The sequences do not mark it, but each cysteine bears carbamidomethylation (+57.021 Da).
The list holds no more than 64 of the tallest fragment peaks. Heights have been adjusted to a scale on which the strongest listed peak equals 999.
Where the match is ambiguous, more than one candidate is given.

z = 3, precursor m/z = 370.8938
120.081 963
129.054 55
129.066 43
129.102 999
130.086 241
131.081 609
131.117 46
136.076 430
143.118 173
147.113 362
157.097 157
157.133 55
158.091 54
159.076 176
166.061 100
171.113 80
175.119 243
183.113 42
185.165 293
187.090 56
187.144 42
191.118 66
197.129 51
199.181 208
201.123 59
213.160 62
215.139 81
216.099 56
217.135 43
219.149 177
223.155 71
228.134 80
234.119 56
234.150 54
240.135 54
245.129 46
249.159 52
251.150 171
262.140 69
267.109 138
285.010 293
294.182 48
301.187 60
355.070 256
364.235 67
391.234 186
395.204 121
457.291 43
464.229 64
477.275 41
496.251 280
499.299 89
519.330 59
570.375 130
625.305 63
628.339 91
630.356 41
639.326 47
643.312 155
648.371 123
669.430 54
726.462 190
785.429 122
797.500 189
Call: VLLHEKPFK (confidence 0.99)
PTMs: none
Theoretical neutral mass: 1109.6597 Da
Mass error: -0.1 ppm
Matched intensity: 38%
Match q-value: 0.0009
Ion assignments:
  120.081 immonium F
  129.102 y1-H2O
  130.086 y1-NH3
  147.113 y1
  185.165 a2
  213.160 b2
  294.182 y2
  364.235 internal LLH
  391.234 y3
  395.204 internal HEK
  519.330 y4
  630.356 y5-H2O
  648.371 y5
  785.429 y6

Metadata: Proteolytic enzyme: trypsin. Instrument: Q Exactive HF, HCD.